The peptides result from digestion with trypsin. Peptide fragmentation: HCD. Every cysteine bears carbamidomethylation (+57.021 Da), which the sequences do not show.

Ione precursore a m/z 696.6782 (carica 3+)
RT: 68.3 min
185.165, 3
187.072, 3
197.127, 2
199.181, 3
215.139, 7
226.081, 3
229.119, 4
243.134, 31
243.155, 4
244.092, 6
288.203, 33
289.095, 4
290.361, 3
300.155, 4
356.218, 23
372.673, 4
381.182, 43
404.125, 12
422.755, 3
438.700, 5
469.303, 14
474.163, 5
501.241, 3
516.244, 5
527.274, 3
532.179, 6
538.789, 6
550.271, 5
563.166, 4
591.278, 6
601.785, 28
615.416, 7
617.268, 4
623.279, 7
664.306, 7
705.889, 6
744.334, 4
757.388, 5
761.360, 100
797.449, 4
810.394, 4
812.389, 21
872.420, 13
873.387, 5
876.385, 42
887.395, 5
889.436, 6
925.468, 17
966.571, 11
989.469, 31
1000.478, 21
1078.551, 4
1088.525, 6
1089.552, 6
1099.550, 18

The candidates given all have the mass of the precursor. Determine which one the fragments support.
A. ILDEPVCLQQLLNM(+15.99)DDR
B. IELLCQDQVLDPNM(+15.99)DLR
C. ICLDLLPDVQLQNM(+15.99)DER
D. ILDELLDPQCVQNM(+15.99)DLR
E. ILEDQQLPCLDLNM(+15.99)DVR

B
Matches among the b and y ions: 0 for A, 16 for B, 0 for C, 3 for D and 1 for E.

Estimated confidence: high
Assignments:
| m/z | ion |
|---|---|
| 215.139 | a2 |
| 229.119 | internal-LD |
| 243.134 | b2 |
| 244.092 | internal-QD |
| 288.203 | y2 |
| 289.095 | internal-CQ |
| 356.218 | b3 |
| 372.673 | y6-NH3(2+) |
| 381.182 | y6(2+) |
| 404.125 | internal-CQD |
| 438.700 | y7(2+) |
| 469.303 | b4 |
| 474.163 | internal-DPNM(+15.99) |
| 516.244 | internal-ELLC |
| 532.179 | internal-CQDQ |
| 550.271 | y4 |
| 664.306 | y5 |
| 744.334 | y6-NH3 |
| 757.388 | b6 |
| 761.360 | y6 |
| 812.389 | y7-CH4SO |
| 872.420 | b7 |
| 876.385 | y7 |
| 925.468 | y8-CH4SO |
| 989.469 | y8 |
| 1000.478 | b8 |
| 1088.525 | y9 |
| 1099.550 | b9 |